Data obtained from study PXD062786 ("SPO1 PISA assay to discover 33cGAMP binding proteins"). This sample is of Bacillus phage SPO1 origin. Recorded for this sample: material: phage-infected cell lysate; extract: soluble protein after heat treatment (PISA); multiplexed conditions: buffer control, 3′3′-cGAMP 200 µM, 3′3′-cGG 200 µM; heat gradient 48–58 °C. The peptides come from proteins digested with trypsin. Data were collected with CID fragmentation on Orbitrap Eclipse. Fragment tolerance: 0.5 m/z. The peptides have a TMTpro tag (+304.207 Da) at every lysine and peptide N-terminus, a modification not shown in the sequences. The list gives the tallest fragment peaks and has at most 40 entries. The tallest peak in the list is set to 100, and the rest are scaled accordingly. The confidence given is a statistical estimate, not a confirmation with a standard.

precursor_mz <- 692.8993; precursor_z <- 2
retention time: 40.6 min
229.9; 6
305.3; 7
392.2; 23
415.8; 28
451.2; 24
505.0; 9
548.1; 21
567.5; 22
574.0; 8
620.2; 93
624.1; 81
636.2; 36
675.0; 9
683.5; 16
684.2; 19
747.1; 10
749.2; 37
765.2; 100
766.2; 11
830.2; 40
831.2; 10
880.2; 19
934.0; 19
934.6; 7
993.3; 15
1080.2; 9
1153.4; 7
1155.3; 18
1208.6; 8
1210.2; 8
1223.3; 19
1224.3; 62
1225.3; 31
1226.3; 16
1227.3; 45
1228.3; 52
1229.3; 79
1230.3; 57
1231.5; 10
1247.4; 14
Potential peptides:
1. SLDEGQK: firm, 99%
Elemental formula: C47[13C]14H103N11[15N]4O20
Monoisotopic mass: 1383.7855 Da
Mass error: -1.0 ppm
Explained intensity: 36%
Neutral mass: 1383.784 Da
Fragment matches: {"y4": 765.2, "b3": 620.2, "b4": 749.2, "y3": 636.2, "y1": 451.2, "b1": 392.2, "y5": 880.2, "b6": 934.0, "precursor-H2O++": 683.5, "y6": 993.3, "y4 13C": 766.2, "b2": 505.0}